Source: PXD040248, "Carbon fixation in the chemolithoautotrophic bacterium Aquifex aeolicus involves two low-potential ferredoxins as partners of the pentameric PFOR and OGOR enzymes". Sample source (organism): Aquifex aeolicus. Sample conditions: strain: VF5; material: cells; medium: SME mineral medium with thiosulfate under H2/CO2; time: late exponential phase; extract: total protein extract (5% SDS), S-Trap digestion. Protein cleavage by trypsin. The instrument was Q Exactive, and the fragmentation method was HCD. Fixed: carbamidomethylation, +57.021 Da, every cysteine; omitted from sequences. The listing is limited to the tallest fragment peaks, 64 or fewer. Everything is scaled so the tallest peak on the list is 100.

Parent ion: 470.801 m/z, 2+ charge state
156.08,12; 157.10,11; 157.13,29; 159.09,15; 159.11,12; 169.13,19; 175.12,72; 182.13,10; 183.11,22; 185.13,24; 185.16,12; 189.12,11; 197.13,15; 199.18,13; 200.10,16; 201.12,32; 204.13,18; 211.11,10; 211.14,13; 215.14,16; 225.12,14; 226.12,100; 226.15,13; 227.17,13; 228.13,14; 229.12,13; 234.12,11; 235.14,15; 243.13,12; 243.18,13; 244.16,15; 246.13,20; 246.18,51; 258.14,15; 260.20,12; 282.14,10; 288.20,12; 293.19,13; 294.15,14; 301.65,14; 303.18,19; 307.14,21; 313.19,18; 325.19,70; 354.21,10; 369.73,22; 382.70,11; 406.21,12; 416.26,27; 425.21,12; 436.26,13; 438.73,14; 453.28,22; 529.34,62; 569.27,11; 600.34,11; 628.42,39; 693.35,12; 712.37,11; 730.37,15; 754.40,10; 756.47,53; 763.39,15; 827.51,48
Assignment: IAQVLIQR - firm
PTMs: none | Calculated mass: 939.5866 Da | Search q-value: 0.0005 | Source protein: Flagellin (flaA, O67803) | Taxon: Aquifex aeolicus | Observed mass: 939.587 Da | Order not fixed by the main ion series: none
Marked peaks:
y1	175.12
y2	303.18
y3	416.26
y4	529.34
y5	628.42
y6	756.47
y7	827.51
b2	185.13
b3	313.19
a2	157.13